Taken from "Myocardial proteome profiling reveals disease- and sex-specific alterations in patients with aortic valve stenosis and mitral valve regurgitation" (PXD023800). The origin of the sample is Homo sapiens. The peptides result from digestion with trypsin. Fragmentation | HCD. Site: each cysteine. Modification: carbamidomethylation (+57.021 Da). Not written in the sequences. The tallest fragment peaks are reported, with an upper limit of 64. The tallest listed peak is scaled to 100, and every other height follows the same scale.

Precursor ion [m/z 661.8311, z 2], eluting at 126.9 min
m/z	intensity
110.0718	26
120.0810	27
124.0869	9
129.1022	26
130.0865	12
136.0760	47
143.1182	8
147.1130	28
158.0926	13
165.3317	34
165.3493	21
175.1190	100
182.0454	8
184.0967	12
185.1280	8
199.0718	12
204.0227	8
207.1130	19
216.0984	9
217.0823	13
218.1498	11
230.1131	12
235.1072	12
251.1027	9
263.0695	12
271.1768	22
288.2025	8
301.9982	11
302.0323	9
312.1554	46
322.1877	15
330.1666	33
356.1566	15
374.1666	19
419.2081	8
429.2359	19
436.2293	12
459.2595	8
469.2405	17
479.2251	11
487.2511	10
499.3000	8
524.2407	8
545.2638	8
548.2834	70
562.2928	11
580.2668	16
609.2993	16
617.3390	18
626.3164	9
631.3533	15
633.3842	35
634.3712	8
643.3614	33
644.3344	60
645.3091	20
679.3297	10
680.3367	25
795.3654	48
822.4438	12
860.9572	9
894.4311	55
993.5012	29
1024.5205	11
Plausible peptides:
#1 DTIVVN[Deamidated]AGETFR (99%)
Modified residues: deamidation on N6
Chemical formula: C57H91N15O21
Mass error: -2.8 ppm
Matched intensity: 35%
Residues whose order the peaks leave open: D1-T2, G8-T10
Fragment matches: 175.1190 y1, 322.1877 y2, 609.2993 y5, 680.3367 y6, 795.3654 y7, 894.4311 y8, 993.5012 y9, 217.0823 b2, 330.1666 b3, 429.2359 b4, 158.0926 y1-NH3, 199.0718 b2-H2O, 312.1554 b3-H2O, 120.0810 imm. F